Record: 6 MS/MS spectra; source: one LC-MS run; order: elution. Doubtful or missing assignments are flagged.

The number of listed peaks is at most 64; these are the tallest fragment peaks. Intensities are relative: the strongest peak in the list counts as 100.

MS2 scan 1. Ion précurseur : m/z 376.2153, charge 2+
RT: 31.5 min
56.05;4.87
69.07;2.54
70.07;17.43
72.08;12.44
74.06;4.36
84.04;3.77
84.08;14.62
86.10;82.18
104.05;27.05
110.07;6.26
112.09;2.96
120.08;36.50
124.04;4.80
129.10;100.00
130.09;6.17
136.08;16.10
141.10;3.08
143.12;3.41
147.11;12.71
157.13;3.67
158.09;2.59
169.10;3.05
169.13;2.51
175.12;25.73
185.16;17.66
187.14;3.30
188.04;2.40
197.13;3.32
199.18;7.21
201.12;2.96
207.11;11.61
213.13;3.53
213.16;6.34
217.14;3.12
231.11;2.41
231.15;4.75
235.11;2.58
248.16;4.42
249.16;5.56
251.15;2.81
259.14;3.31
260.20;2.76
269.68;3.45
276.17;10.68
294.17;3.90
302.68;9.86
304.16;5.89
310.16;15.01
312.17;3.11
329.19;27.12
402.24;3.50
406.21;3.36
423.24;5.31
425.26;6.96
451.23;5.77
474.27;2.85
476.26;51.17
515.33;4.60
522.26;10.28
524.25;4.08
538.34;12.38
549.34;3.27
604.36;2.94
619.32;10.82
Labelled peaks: none
Best hit: unidentified
Neutral mass: 750.416 Da

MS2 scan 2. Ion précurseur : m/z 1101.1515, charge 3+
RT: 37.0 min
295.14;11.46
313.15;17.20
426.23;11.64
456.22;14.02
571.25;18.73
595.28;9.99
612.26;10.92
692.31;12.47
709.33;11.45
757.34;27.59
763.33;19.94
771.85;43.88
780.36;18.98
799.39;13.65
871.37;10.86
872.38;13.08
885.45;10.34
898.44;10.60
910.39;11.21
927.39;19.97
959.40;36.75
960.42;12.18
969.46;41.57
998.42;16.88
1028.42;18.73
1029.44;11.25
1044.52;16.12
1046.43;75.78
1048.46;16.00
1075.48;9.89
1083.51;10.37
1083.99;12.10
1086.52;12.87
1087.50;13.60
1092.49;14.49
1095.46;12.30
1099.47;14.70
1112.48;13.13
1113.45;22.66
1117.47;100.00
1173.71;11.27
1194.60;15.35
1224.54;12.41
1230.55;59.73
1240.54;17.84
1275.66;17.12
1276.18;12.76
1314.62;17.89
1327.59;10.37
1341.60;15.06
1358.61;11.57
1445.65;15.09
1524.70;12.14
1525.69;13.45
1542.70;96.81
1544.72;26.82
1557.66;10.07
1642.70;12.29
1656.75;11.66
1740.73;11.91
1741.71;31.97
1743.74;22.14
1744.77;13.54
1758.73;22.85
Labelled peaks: none
Best hit: not identified
Neutral mass: 3300.433 Da

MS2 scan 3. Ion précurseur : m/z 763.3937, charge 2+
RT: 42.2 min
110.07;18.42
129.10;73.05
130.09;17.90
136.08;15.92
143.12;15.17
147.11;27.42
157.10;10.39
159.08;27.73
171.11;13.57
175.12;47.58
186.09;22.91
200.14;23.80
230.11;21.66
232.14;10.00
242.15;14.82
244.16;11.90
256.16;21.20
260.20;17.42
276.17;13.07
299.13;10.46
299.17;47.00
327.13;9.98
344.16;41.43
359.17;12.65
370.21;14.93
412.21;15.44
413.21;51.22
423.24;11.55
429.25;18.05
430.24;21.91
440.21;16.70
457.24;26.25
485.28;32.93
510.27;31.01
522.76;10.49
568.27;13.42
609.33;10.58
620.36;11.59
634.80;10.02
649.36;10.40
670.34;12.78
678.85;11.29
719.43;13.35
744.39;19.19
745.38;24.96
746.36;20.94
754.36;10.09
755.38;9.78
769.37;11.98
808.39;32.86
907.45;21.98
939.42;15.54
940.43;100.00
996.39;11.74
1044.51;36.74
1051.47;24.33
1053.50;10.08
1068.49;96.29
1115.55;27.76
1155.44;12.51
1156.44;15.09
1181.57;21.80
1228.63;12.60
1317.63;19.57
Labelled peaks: none
Best hit: none found
Neutral mass: 1524.773 Da
Part of the spectrum fits: GIQLAHVGEC[+57.0215]TTLK, 2+, precursor 763.90. Ions: 147.11 is y1, 171.11 is b2, 260.20 is y2, 299.17 is b3, 808.39 is y7, 907.45 is y8, 1115.55 is y10, 1228.63 is y11

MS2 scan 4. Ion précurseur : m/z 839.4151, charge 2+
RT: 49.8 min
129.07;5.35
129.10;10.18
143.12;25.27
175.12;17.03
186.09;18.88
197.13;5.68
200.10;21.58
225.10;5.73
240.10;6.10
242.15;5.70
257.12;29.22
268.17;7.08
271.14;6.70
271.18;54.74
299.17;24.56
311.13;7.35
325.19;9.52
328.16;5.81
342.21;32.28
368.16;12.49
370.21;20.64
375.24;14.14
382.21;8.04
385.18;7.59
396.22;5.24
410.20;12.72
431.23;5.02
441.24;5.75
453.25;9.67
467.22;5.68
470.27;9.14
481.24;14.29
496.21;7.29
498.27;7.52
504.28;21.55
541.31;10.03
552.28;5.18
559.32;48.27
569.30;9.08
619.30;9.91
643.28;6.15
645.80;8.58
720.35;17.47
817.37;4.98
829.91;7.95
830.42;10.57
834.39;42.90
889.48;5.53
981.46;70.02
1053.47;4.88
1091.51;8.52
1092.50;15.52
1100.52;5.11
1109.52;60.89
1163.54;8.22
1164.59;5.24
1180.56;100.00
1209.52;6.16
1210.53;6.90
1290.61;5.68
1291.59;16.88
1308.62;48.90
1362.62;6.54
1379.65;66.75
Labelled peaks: none
Best hit: not identified
Neutral mass: 1676.816 Da

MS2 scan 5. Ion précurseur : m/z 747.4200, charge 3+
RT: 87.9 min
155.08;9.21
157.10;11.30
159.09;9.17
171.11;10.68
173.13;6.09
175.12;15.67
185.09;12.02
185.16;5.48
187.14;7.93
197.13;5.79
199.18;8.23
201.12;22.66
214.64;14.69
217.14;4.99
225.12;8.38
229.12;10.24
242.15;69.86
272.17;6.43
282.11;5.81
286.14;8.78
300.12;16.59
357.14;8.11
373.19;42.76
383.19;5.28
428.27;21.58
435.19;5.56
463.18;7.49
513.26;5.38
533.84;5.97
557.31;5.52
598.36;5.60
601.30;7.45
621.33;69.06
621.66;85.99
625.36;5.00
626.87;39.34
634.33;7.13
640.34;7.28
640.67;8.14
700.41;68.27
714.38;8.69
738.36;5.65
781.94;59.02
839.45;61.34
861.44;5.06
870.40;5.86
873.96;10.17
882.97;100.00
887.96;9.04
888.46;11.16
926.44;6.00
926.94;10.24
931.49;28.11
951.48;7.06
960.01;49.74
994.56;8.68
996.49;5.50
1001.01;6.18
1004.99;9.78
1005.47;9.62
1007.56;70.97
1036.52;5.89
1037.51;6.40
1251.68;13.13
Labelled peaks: none
Best hit: not identified
Neutral mass: 2239.238 Da

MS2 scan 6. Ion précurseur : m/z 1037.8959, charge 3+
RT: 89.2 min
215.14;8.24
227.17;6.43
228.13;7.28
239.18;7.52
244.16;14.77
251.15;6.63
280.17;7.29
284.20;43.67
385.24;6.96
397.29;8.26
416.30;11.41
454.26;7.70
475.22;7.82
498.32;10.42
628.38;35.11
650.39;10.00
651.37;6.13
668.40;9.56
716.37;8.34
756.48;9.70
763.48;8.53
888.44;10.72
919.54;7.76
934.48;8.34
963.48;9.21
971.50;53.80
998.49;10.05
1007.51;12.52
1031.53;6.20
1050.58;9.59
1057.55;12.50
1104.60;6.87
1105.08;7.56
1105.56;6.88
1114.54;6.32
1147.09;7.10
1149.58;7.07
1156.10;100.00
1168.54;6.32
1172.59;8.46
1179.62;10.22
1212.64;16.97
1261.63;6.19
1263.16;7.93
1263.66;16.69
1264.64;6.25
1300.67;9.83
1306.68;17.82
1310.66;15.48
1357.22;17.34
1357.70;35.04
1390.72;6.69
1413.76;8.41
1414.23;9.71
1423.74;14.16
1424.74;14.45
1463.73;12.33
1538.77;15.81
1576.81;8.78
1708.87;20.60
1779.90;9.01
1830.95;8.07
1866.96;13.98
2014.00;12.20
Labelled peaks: none
Best hit: unidentified
Neutral mass: 3110.666 Da

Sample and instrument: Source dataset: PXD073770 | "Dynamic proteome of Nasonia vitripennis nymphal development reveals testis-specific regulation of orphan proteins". Taxonomy: Nasonia vitripennis. Digestion enzyme: trypsin. The mass spectrometer was Q Exactive HF.